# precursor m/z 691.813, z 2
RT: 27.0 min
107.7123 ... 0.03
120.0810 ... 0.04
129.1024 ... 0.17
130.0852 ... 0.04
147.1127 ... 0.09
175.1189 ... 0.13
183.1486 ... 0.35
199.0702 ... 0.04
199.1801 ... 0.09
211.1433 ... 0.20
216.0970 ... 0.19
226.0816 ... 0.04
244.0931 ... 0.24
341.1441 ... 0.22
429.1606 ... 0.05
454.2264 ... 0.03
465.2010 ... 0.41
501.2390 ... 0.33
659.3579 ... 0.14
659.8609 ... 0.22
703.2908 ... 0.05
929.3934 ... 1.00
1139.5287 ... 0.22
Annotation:
  929.3934 y8
  465.2010 y8 2+
  183.1486 PI-CO internal
  501.2390 y4
  244.0931 b2
  1139.5287 y10
  341.1441 b3
  211.1433 PI internal
  216.0970 a2
  175.1189 y1
  429.1606 PESD internal
  703.2908 y6
  226.0816 b2-H2O
  454.2264 b4
Leading candidate: NEPIPESDPNDR [99%]
Mods: none
Theoretical neutral mass: 1381.6110 Da
Explained intensity: 80%
Protein match: Trehalose-6-phosphate synthase (100120006, A0A7M7IZH9)
Position in protein: 69-80
Protein's organism: Nasonia vitripennis

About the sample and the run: Taxonomy: Nasonia vitripennis. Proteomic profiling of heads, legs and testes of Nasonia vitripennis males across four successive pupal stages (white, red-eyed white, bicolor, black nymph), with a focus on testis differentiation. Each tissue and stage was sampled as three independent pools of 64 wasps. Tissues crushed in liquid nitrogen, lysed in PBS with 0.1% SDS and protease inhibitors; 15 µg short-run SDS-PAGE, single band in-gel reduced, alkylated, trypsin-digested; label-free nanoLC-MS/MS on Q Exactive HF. Digestion of the proteins employed trypsin. The peptides were measured on Q Exactive HF.